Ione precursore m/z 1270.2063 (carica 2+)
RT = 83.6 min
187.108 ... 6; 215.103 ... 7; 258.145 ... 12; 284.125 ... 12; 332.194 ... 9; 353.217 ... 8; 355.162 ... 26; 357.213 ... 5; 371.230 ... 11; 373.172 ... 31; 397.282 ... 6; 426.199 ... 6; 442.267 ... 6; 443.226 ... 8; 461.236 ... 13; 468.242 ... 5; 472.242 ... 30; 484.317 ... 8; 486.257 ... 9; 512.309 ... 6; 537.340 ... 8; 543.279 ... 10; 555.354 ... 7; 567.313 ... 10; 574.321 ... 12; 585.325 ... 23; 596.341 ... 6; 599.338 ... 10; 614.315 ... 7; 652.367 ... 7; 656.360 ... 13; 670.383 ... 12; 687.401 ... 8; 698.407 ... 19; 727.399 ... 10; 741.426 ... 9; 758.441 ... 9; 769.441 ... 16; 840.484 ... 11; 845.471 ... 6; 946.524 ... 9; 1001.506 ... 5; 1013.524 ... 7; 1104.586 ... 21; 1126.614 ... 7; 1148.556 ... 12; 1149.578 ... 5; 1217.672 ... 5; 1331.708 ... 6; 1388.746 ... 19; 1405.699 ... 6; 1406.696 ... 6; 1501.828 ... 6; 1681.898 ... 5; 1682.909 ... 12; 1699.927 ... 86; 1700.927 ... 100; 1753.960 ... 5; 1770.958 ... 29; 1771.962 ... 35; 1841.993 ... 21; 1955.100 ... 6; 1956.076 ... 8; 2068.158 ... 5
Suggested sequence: DVSAVLLAAPTLGNLGTTSALLEQGK, 0.99
Molecular formula: C111H191N29O38 | Cleavages seen: 19 of 25 | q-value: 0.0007
Fragment matches: 187.108 [a2+], 215.103 [b2+], 258.145 [internal VSA], 284.125 [b3-H2O+], 332.194 [y3+], 353.217 [internal LAAP], 355.162 [b4-H2O+], 357.213 [internal VSAV], 371.230 [internal SAVL], 373.172 [b4+], 397.282 [internal AVLL], 443.226 [y4-H2O+], 461.236 [y4+], 472.242 [b5+], 567.313 [b6-H2O+], 574.321 [y5+], 585.325 [b6+], 596.341 [internal PTLGNL], 670.383 [y6-NH3+], 687.401 [y6+], 698.407 [b7+], 741.426 [y7-NH3+], 758.441 [y7+], 769.441 [b8+], 840.484 [b9+], 845.471 [y8+], 946.524 [y9+], 1104.586 [y11+], 1217.672 [y12+], 1331.708 [y13+], 1388.746 [y14+], 1501.828 [y15+], 1681.898 [y17-H2O+], 1682.909 [y17-NH3+], 1699.927 [y17+], 1700.927 [y17+ iso1], 1753.960 [y18-NH3+], 1770.958 [y18+], 1771.962 [y18+ iso1], 1841.993 [y19+], 1955.100 [y20+], 2068.158 [y21+]

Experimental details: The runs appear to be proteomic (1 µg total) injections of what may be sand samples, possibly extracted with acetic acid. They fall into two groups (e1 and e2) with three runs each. Enzymatic digestion was performed using trypsin. Precursor fragmentation: HCD.